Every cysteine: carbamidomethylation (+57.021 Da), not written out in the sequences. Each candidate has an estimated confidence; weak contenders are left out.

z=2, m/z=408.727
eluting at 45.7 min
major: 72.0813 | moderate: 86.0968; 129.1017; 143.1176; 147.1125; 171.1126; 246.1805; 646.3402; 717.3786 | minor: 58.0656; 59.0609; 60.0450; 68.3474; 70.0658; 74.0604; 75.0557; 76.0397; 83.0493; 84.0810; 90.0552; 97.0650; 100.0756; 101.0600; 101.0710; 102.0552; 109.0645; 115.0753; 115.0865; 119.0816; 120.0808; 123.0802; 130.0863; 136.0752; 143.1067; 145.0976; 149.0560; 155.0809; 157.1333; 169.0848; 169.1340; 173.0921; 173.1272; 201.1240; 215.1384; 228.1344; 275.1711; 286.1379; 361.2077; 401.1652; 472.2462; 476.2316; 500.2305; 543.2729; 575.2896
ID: VAGLDDVK
Reliability: near certain
Chemical formula: C35H61N9O13
Matched intensity: 77%
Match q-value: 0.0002
From protein: Regulator of chromosome condensation (CHLRE_17g742200v5, A8JEA7)
Residues whose order the peaks leave open: none
Labelled peaks: 147.1125 [y1], 246.1805 [y2], 361.2077 [y3], 476.2316 [y4], 646.3402 [y6], 717.3786 [y7], 171.1126 [b2], 228.1344 [b3], 129.1017 [y1-H2O], 130.0863 [y1-NH3], 143.1176 [a2], 286.1379 [internal-GLD], 401.1652 [internal-GLDD], 72.0813 [imm(V)], 84.0810 [imm(K-NH3)], 86.0968 [imm(L/I)]

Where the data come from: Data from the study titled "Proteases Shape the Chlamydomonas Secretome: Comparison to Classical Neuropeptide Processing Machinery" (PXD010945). Organism of origin: Chlamydomonas reinhardtii. Recorded for this sample: material: soluble secretome of mating gametes; extract: SDS-PAGE gel slice, tryptic digest. Digestion of the proteins employed trypsin. The mass spectrometer used for acquisition was Orbitrap Fusion.